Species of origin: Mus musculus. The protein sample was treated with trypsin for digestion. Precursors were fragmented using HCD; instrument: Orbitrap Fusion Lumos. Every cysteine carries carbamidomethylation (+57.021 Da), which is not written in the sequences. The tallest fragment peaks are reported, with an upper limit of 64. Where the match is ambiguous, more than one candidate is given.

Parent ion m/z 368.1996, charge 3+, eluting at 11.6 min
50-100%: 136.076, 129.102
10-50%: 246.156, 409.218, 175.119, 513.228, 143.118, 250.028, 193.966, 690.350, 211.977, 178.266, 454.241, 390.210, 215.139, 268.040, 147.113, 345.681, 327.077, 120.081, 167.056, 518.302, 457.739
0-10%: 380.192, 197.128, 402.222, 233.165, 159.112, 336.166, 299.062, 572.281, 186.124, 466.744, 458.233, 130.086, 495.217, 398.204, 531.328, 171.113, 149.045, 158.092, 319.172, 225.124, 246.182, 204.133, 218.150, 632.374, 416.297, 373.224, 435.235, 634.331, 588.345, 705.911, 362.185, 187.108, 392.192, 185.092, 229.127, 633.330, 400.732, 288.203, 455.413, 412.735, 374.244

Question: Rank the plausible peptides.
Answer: AVELGDKASGR
Estimated probability: 99%

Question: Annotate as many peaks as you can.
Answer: 175.119 is y(1), 143.118 is a(2), 690.350 is y(7), 390.210 is y(4), 345.681 is y(7)(2+), 518.302 is y(5), 457.739 is y(9)-H2O(2+), 402.222 is y(8)(2+), 466.744 is y(9)(2+), 458.233 is y(9)-NH3(2+), 171.113 is b(2), 158.092 is y(1)-NH3, 319.172 is y(3), 633.330 is y(6)